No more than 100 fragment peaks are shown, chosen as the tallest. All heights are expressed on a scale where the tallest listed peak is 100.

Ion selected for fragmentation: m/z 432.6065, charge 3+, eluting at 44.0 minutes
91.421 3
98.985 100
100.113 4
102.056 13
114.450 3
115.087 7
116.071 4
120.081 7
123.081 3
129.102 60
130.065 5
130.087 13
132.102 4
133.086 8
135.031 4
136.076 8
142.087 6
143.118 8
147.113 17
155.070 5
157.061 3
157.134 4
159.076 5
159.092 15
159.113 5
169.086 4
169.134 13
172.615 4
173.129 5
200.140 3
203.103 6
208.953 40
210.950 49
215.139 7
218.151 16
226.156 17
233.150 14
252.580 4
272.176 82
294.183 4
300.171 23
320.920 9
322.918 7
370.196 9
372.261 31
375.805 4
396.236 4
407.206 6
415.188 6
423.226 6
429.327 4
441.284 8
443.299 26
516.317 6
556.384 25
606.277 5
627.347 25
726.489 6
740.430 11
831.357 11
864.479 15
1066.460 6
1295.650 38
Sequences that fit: {"KAQLEGIIAPKK": "99%"}
Formula: C59H106N16O16
Calculated monoisotopic mass: 1294.7973 Da
Precursor mass error: +0.3 ppm
Share of listed intensity explained: 27%
Bond coverage: 8 of 11
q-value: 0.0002
Source protein: Axonemal dynein light intermediate polypeptide 1 (DNALI1, O14645)
Precursor neutral mass: 1294.798 Da
Annotated peaks: 147.113 (y1), 372.261 (y3), 443.299 (y4), 556.384 (y5), 726.489 (y7), 200.140 (b2), 441.284 (b4), 627.347 (b6), 740.430 (b7), 129.102 (y1-H2O), 130.087 (y1-NH3), 102.056 (E immonium)

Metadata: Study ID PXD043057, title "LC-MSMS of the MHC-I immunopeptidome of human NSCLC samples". The sample material stems from Homo sapiens. No protease was added before measurement. Instrument for these spectra: orbitrap.